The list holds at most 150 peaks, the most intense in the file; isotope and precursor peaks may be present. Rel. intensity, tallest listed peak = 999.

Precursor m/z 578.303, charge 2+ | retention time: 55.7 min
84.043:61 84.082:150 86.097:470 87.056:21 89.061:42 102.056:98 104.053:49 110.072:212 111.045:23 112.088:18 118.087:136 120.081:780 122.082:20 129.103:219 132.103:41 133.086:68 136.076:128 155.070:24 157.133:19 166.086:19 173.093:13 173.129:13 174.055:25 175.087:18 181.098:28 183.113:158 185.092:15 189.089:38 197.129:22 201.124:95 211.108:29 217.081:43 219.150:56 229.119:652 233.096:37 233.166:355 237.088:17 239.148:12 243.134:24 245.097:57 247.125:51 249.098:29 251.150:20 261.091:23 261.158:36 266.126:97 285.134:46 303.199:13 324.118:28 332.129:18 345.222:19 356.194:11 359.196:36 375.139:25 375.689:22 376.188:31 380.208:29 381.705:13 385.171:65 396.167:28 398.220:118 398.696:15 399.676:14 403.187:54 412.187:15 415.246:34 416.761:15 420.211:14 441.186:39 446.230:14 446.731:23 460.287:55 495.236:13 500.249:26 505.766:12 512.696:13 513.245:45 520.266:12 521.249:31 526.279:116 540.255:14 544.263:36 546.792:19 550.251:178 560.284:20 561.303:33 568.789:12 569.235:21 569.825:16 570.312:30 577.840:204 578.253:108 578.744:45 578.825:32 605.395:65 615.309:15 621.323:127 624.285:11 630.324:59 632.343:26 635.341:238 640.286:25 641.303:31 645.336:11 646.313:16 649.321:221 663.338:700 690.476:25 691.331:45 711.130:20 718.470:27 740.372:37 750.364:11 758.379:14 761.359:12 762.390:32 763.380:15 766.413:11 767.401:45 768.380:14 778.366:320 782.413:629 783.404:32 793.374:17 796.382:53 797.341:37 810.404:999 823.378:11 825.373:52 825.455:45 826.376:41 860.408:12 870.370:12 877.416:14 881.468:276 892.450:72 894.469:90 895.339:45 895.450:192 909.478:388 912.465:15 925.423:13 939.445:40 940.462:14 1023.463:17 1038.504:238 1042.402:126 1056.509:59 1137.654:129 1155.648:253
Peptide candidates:
1. FIHQHFVEV [confident, 99%]
PTMs: none; Calculated mass: 1154.5873 Da; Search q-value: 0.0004; Species: Homo sapiens; Residues the ladder does not order: F1-I2
Annotation: 810.404 = b6, 120.081 = immonium F, 663.338 = b5, 229.119 = y2-H2O, 782.413 = a6, 86.097 = immonium L/I, 909.478 = b7, 233.166 = a2, 1038.504 = b8, 635.341 = a5, 110.072 = immonium H, 895.450 = y7, 550.251 = int HQHF, 118.087 = y1, 398.220 = b3, 526.279 = b4, 102.056 = immonium E, 266.126 = int HQ, 892.450 = b7-NH3, 84.043 = immonium E-H2O, 630.324 = y5, 403.187 = int HQH, 247.125 = y2, 285.134 = int HF, 513.245 = int HFVE, 740.372 = y6-H2O, 261.158 = b2, 376.188 = int FVE, 380.208 = b3-H2O, 446.731 = b7-NH3(2+), 251.150 = int IH, 793.374 = b6-NH3, 646.313 = b5-NH3, 446.230 = b7-H2O(2+), 758.379 = y6, 645.336 = b5-H2O

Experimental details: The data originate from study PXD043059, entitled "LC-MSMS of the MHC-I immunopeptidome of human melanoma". Sample: Homo sapiens. Sample conditions: extract: MHC class I immunoprecipitated peptides. No protease was added before measurement. Instrument of acquisition: orbitrap.